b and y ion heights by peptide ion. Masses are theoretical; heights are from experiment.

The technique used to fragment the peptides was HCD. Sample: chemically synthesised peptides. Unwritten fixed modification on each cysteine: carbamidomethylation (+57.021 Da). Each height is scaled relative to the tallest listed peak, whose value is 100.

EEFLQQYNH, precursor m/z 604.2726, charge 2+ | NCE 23
[
156.077	12% (y1)
259.092	40% (b2)
270.120	15% (y2)
401.696	14% (y6++)
406.161	33% (b3)
433.183	50% (y3)
475.230	36% (y7++)
561.242	72% (y4)
689.300	100% (y5)
802.384	55% (y6)
949.453	60% (y7)
]

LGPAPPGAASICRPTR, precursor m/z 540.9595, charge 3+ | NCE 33
[
171.113	3% (b2)
175.119	2% (y1)
268.166	10% (b3)
339.203	5% (b4)
373.219	2% (y3)
544.785	6% (y10++)
593.311	45% (y11++)
641.838	100% (y12++)
677.356	15% (y13++)
725.883	7% (y14++)
754.394	10% (y15++)
]

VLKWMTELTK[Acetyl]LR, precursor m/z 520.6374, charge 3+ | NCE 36
[
175.119	15% (y1)
213.160	7% (b2)
280.182	6% (y4++)
288.203	20% (y2)
336.724	1% (y5++)
341.255	2% (b3)
458.309	32% (y3)
527.334	7% (b4)
559.356	100% (y4)
658.375	4% (b5)
672.440	54% (y5)
674.376	11% (y10++)
730.918	1% (y11++)
759.422	4% (b6)
801.483	31% (y6)
888.465	7% (b7)
902.531	23% (y7)
1033.571	21% (y8)
1219.650	21% (y9)
]